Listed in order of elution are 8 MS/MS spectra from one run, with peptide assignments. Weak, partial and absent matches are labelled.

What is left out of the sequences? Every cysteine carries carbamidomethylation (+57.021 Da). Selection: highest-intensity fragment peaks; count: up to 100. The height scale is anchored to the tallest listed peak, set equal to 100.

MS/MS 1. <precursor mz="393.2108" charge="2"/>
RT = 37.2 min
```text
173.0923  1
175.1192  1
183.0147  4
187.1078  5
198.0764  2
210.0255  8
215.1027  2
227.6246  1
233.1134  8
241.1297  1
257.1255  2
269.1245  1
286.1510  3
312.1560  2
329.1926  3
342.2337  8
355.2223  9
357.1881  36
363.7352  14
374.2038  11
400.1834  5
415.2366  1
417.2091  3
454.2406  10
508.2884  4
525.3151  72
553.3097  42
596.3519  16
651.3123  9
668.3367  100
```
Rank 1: REAPVDV
Estimated confidence: almost certain, 98%
Precursor error: -1.1 ppm
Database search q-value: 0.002
Protein match: Voltage-gated monoatomic cation channel TMEM109 (TMEM109, Q9BVC6)
Measured neutral mass: 784.407 Da
Cleavage: one end was not made by the enzyme
Residues whose order the peaks leave open: R1-E2
Annotated peaks: y2-H2O = 215.1027, b4++ = 227.6246, y2 = 233.1134, b2-NH3 = 269.1245, b2 = 286.1510, int PVD = 312.1560, a3 = 329.1926, b3 = 357.1881, b4 = 454.2406, a5 = 525.3151, b5 = 553.3097, b6-NH3 = 651.3123, b6 = 668.3367

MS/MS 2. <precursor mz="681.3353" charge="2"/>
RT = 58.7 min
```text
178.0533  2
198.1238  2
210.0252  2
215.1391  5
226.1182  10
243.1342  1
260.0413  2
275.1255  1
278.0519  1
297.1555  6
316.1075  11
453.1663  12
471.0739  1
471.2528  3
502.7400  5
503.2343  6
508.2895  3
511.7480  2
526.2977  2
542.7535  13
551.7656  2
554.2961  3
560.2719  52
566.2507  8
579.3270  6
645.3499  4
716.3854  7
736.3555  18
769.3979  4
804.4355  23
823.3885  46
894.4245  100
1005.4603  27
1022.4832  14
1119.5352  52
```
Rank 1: ELPQASGLLHHC
Estimated confidence: almost certain, 99%
Precursor error: +0.2 ppm
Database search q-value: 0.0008
Protein match: Amine oxidase [copper-containing] 3 (AOC3, Q16853)
Measured neutral mass: 1360.656 Da
Cleavage: one end was not made by the enzyme
Residues whose order the peaks leave open: E1-L2, G7-L8, H11-C12
Annotated peaks: int PQ-CO = 198.1238, a2 = 215.1391, int PQ = 226.1182, b2 = 243.1342, int HH = 275.1255, int PQA = 297.1555, y2 = 316.1075, y3 = 453.1663, y9-H2O++ = 502.7400, y9-NH3++ = 503.2343, y9++ = 511.7480, int PQASGL = 554.2961, y10++ = 560.2719, y4 = 566.2507, y6 = 736.3555, y7 = 823.3885, y8 = 894.4245, y9-NH3 = 1005.4603, y9 = 1022.4832, y10 = 1119.5352

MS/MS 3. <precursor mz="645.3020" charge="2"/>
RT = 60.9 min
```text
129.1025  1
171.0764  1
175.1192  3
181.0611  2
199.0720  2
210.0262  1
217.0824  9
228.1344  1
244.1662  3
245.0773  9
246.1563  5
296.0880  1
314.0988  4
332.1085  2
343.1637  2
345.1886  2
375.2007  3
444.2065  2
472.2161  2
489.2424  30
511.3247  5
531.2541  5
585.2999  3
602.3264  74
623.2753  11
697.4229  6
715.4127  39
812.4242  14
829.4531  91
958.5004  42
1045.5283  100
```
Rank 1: DESENLLNQ[Deamidated]AR
Estimated confidence: almost certain, 98%
Precursor error: -0.1 ppm
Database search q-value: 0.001
Protein match: Laminin subunit alpha-4 (LAMA4, Q16363)
Measured neutral mass: 1288.589 Da
Residues whose order the peaks leave open: D1-E2
Annotated peaks: y1 = 175.1192, a2 = 217.0824, int NL = 228.1344, b2 = 245.0773, y2 = 246.1563, b3-H2O = 314.0988, b3 = 332.1085, y3 = 375.2007, int SENL = 444.2065, y4-NH3 = 472.2161, y4 = 489.2424, y5-NH3 = 585.2999, y5 = 602.3264, y6 = 715.4127, y7-NH3 = 812.4242, y7 = 829.4531, y8 = 958.5004, y9 = 1045.5283

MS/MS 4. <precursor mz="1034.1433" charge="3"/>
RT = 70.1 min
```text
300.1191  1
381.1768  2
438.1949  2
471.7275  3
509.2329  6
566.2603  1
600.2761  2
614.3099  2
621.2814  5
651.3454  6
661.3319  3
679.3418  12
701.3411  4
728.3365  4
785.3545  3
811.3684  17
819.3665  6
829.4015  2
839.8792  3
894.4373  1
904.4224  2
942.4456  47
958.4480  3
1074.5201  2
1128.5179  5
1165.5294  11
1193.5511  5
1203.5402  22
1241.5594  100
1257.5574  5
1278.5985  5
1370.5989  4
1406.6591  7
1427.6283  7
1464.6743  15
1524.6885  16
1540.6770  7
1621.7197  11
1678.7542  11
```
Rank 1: GLP[Oxidation]GPP[Oxidation]GAP[Oxidation]GPQGFQGPP[Oxidation]GEP[Oxidation]GEP[Oxidation]GASGPMGPR
Estimated confidence: less likely, 15%
Alternatives: GLP[Oxidation]GPP[Oxidation]GAP[Oxidation]GP[Oxidation]QGFQGPPGEP[Oxidation]GEP[Oxidation]GASGPMGPR, less likely, 10%
Too few site-determining ions to place the modification firmly.
Measured neutral mass: 3099.408 Da
Annotated peaks (best match): int P[Oxidation]GE = 300.1191, int P[Oxidation]GPP[Oxidation] = 381.1768, y10++ = 471.7275, int P[Oxidation]GPP[Oxidation]GA = 509.2329, int P[Oxidation]GPQGF = 600.2761, y6 = 614.3099, y13++ = 621.2814, a8 = 651.3454, b8-H2O = 661.3319, b8 = 679.3418, y7 = 701.3411, y17++ = 819.3665, y9 = 829.4015, y10 = 942.4456, b12 = 1074.5201, y12 = 1128.5179, y13 = 1241.5594, b14 = 1278.5985, y14 = 1370.5989, b15 = 1406.6591, y15 = 1427.6283, y16 = 1540.6770

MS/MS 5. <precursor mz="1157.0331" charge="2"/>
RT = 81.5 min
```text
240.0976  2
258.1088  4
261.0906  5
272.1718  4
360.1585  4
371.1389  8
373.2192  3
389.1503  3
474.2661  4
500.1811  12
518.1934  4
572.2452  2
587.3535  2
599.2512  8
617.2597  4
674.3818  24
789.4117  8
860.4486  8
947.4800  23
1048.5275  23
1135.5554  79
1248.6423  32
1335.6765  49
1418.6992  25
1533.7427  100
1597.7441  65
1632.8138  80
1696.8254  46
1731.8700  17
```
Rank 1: EQMEVVN[Deamidated]M[Oxidation]SLSTSADSLTTPR
Estimated confidence: highly likely, 90%
Precursor error: +0.2 ppm
Protein match: Laminin subunit alpha-4 (LAMA4, Q16363)
Measured neutral mass: 2312.052 Da
Residues whose order the peaks leave open: E1-Q2, N7-M8, P20-R21
Annotated peaks: b2-H2O = 240.0976, b2 = 258.1088, int ME = 261.0906, y2 = 272.1718, int MEV = 360.1585, b3-H2O = 371.1389, y3 = 373.2192, b3 = 389.1503, y4 = 474.2661, b4-H2O = 500.1811, b4 = 518.1934, y5 = 587.3535, b5-H2O = 599.2512, b5 = 617.2597, y6 = 674.3818, y7 = 789.4117, y8 = 860.4486, y9 = 947.4800, y10 = 1048.5275, y11 = 1135.5554, y12 = 1248.6423, y13 = 1335.6765, y15-CH4SO = 1533.7427, y15 = 1597.7441, y16-CH4SO = 1632.8138, y17-CH4SO = 1731.8700

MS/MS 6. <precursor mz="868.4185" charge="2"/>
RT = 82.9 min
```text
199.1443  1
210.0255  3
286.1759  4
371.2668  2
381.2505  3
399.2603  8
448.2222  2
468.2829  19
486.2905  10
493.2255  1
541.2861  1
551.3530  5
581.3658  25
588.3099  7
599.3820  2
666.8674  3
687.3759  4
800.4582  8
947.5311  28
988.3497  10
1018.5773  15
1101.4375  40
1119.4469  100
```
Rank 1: EMEEQAAFLVGSATPR
Estimated confidence: highly likely, 90%
Precursor error: -1.3 ppm
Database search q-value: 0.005
Protein match: Amine oxidase [copper-containing] 3 (AOC3, Q16853)
Measured neutral mass: 1734.822 Da
Cleavage: one end was not made by the enzyme
Residues whose order the peaks leave open: E1-A6, G11-R16
Annotated peaks: y6 = 588.3099, y7 = 687.3759, y8 = 800.4582, y9 = 947.5311, y10 = 1018.5773

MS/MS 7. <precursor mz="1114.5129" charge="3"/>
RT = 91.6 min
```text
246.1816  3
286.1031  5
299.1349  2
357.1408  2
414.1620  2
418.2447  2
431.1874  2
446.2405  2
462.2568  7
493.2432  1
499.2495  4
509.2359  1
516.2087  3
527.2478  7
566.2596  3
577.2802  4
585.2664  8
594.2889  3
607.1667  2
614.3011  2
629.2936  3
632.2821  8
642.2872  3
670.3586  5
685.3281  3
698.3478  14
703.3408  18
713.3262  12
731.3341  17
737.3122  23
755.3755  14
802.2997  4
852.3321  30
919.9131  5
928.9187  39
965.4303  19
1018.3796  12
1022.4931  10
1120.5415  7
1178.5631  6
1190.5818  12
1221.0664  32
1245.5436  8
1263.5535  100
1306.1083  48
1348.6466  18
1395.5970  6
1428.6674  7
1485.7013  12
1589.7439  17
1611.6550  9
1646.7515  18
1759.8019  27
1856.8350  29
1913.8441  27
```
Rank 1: GFP[Oxidation]GDAGLP[Oxidation]GPP[Oxidation]GFLGPP[Oxidation]GPAGTP[Oxidation]GQIDCDTDVK
Estimated confidence: less likely, 35%
Measured neutral mass: 3340.517 Da
Annotated peaks: y2 = 246.1816, int P[Oxidation]GD = 286.1031, int P[Oxidation]GQ = 299.1349, int P[Oxidation]GDA = 357.1408, int P[Oxidation]GDAG = 414.1620, y4 = 462.2568, int PP[Oxidation]GPAG = 493.2432, int P[Oxidation]GQID = 527.2478, y5 = 577.2802, int P[Oxidation]GPP[Oxidation]GF = 585.2664, y11++ = 632.2821, a8 = 703.3408, b8-H2O = 713.3262, b8 = 731.3341, y6 = 737.3122, y7 = 852.3321, y18-H2O++ = 919.9131, y18++ = 928.9187, y8 = 965.4303, y24++ = 1221.0664, y11-H2O = 1245.5436, y11 = 1263.5535, y26++ = 1306.1083, b15 = 1428.6674, b16 = 1485.7013, y16 = 1646.7515, y17 = 1759.8019, y18 = 1856.8350, y19 = 1913.8441

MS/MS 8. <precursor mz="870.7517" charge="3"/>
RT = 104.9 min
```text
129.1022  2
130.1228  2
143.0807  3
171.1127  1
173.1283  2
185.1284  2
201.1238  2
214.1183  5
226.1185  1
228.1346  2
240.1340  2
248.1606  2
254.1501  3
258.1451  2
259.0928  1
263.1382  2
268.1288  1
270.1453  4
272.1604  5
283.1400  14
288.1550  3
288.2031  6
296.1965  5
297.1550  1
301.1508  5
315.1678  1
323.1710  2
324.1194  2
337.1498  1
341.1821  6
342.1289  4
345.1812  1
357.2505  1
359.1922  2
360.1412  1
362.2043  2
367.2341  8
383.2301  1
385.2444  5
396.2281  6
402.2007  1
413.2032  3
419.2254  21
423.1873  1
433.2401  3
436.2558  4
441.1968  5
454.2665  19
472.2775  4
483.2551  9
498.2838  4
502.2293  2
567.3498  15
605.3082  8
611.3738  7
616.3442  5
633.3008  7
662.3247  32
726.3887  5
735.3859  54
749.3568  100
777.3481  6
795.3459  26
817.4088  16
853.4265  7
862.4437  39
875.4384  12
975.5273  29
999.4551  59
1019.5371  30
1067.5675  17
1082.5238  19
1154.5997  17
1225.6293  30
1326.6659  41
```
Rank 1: GTLSITTTEIYFEVDEDDSAFKK as its M+1 isotope
Estimated confidence: less likely, 20%
Alternatives: GSISGITM[Oxidation]VLACYVLFSYSFSYK as its M+1 isotope, less likely, 10%
Different peptides fit this precursor.
Measured neutral mass: 2609.233 Da (M+1 peak)
Annotated peaks (best match): y1-H2O = 129.1022, b3-H2O = 254.1501, b3 = 272.1604, b4-H2O = 341.1821, b4 = 359.1922, b5-H2O = 454.2665, b5 = 472.2775

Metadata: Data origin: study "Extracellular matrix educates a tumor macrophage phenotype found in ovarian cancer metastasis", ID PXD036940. The origin of the sample is Homo sapiens. The study asks whether the tumor extracellular matrix directly educates tumor-associated macrophage phenotypes in ovarian cancer omental metastasis. Patient metastatic tissues were decellularized, and their ECM composition was profiled by ECM-focused proteomics; these profiles were grouped into ECM composition groups and related to disease score and immune cell counts. Monocytes were then cultured on the decellularized tissues. The digest was prepared with trypsin. These spectra were measured on Q Exactive.